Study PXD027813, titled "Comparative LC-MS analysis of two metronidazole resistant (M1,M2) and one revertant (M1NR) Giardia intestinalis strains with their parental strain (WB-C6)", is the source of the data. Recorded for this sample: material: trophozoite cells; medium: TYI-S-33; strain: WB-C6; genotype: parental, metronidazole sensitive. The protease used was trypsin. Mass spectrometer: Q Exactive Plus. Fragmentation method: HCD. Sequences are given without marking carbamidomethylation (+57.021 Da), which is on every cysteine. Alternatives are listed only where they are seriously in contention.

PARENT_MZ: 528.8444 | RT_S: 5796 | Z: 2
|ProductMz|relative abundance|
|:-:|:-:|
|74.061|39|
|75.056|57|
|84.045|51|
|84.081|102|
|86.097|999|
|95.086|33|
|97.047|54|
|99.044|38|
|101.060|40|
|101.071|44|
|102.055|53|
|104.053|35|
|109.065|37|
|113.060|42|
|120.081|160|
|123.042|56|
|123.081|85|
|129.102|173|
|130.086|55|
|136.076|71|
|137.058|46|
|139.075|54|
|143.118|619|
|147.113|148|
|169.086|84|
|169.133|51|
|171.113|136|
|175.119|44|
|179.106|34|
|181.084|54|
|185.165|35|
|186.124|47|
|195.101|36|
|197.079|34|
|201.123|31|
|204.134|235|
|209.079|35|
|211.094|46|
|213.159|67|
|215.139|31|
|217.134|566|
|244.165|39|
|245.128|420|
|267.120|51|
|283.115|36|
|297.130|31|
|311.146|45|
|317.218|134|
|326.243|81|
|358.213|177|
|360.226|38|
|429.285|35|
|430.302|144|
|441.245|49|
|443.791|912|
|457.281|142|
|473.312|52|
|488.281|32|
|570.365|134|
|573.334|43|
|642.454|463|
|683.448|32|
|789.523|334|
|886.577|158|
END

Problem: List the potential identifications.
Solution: GIPFIVLIGK (confidence 0.99)

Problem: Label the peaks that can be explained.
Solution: 86.097 is imm L/I; 443.791 is y8^2; 143.118 is a2; 217.134 is int. PF-CO; 642.454 is y6; 245.128 is int. PF; 789.523 is y7; 204.134 is y2; 358.213 is int. IPF; 129.102 is y1-H2O; 120.081 is imm F; 886.577 is y8; 147.113 is y1; 430.302 is y4; 457.281 is int. PFIV; 171.113 is b2; 317.218 is y3; 570.365 is int. PFIVL; 84.081 is imm K-NH3; 326.243 is int. IVL; 213.159 is int. IV; 130.086 is y1-NH3; 473.312 is int. FIVL; 186.124 is y2-H2O; 360.226 is int. FIV; 185.165 is int. IV-CO; 683.448 is int. PFIVLI

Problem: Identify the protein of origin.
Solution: Thioredoxin-like domain-containing protein (GL50803_0016404, A8BQ89, Giardia intestinalis), residues 117 to 126.

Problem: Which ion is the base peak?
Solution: The signal at m/z 86.097 is annotated imm L/I: the immonium ion of leucine or isoleucine.